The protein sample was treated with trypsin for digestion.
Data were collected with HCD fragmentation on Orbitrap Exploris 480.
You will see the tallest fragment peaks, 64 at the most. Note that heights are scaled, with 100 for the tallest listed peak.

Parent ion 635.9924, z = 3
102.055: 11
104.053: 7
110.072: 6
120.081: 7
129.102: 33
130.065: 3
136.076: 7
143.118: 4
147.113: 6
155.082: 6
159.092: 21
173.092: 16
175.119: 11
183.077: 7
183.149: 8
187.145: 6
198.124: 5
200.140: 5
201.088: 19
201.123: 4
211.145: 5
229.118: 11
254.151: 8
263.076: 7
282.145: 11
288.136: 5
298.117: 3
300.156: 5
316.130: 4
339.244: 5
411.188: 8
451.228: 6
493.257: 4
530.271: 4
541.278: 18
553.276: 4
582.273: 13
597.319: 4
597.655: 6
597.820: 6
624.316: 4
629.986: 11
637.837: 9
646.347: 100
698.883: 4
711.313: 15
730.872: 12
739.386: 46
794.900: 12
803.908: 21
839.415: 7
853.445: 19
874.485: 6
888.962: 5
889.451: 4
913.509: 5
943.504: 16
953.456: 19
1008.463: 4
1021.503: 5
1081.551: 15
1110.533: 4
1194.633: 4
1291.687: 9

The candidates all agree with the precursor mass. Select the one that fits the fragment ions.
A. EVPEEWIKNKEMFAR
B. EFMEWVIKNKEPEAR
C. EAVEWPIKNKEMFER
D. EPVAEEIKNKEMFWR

Answer C: EAVEWPIKNKEMFER. Ion matches (b and y): 4 for A, 2 for B, 18 for C and 2 for D.

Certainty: 0.99
Annotated peaks:
102.055 a1
104.053 imm M
120.081 imm F
159.092 imm W
173.092 a2
175.119 y1
183.077 b2-H2O
183.149 internal PI-CO
201.088 b2
201.123 internal VE-CO
211.145 internal PI
229.118 internal VE
282.145 b3-H2O
288.136 internal EW-CO
298.117 internal EW-H2O
300.156 b3
316.130 internal EW
411.188 b4-H2O
451.228 y3
541.278 y8^2
582.273 y4
597.820 y9^2
629.986 p-H2O^3
637.837 y10-NH3^2
646.347 y10^2
711.313 y5
730.872 y11-NH3^2
739.386 y11^2
794.900 y12-H2O^2
803.908 y12^2
839.415 y6
853.445 y13^2
888.962 y14^2
953.456 y7
1081.551 y8
1194.633 y9
1291.687 y10